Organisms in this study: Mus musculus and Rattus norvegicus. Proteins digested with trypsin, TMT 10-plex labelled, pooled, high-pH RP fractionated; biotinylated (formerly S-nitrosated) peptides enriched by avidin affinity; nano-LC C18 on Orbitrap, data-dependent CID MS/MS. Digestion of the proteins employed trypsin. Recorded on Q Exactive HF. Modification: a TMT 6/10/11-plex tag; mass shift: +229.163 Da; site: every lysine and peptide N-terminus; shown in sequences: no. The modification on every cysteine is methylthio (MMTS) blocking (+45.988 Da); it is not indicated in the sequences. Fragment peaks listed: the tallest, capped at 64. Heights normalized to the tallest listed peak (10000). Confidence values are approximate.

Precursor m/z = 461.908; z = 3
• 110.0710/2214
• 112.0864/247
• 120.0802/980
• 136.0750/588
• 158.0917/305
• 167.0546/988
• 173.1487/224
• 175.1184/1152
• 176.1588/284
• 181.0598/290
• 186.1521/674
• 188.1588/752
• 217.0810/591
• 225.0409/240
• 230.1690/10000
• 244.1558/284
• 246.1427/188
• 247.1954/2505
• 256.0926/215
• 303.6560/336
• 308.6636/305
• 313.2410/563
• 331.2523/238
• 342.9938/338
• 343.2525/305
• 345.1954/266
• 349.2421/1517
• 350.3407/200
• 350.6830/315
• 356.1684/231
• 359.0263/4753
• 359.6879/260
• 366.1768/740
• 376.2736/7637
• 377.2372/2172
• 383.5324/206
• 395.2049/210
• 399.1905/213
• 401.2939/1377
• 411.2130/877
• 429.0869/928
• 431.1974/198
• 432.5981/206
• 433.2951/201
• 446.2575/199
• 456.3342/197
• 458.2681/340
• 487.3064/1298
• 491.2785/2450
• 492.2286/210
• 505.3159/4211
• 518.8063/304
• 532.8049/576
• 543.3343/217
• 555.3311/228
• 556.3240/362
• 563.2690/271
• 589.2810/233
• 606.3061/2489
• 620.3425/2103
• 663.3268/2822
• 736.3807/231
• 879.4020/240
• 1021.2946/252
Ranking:
  FNDGTDEK: very high
PTMs: only the fixed ones
Formula: C54[13C]8H96N12[15N]2O21
Explained intensity: 59%
Backbone bonds with an ion: 7 of 7
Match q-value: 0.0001
Neutral mass: 1382.702 Da
Interpreted peaks: 376.2736 y1; 505.3159 y2; 620.3425 y3; 377.2372 b1; 491.2785 b2; 606.3061 b3; 663.3268 b4; 879.4020 b6; 487.3064 y2-18; 244.1558 y2-18^2; 589.2810 b3-17; 349.2421 a1; 217.0810 internal TD; 120.0802 F immonium; 230.1690 intact tag